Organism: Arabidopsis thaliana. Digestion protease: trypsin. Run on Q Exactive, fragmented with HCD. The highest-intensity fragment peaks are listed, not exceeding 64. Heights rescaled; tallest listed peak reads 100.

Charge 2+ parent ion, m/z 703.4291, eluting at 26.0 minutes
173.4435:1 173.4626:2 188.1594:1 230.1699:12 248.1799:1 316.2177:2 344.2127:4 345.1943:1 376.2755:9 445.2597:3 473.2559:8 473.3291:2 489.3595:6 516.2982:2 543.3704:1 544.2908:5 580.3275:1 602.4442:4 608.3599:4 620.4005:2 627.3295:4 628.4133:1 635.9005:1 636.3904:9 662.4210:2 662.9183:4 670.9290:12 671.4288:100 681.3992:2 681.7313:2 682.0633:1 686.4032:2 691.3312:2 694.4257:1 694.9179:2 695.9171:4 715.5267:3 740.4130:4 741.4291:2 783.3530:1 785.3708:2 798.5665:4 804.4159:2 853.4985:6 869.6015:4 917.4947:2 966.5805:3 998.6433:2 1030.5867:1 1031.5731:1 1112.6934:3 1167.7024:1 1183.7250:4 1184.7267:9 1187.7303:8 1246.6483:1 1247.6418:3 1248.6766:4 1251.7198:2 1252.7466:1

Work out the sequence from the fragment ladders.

Converting the precursor at m/z 703.4291 (2+) to neutral mass gives 1404.844 Da.

y ladder (C-terminus first), start = water + proton (19.018):
y1 376.2755: +357.2577 = K(+229.16)
y2 489.3595: +113.0840 = L/I
y3 602.4442: +113.0847 = L/I
y4 715.5267: +113.0825 = L/I
Whole peptide (MH+) minus the last y ion: 690.32 = an unread stretch

Take a proton (1.007) as the start and read the b series from the N-terminus:
b1 344.2127: +343.2054 = N with the terminal +229.16
b2 473.2559: +129.0432 = E
b3 544.2908: +71.0349 = A
b4 691.3312: +147.0404 = M(+15.99)
b5 804.4159: +113.0847 = L/I
b6 917.4947: +113.0788 = L/I
b7 1030.5867: +113.0920 = L/I
The last b ion falls 357.25 short of MH+ minus water, which corresponds to K(+229.16)

The spectrum matches (tmt)-NEAM(ox)LLLK(tmt), whose calculated mass is 1404.842 Da. The mass differences alone cannot distinguish L from I.

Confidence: firm, 99%
Labelled peaks:
tag ion 230.1699
a1 316.2177
b1 344.2127
y1 376.2755
a2 445.2597
b2 473.2559
y2 489.3595
a3 516.2982
b3 544.2908
y3 602.4442
b4-CH4SO 627.3295
prec-CH4SO^2 671.4288
b4 691.3312
prec-H2O^2 694.4257
prec-NH3^2 694.9179
y4 715.5267
b5-CH4SO 740.4130
y5-CH4SO 798.5665
b5 804.4159
b6-CH4SO 853.4985
y6-CH4SO 869.6015
b6 917.4947
b7-CH4SO 966.5805
y7-CH4SO 998.6433
b7 1030.5867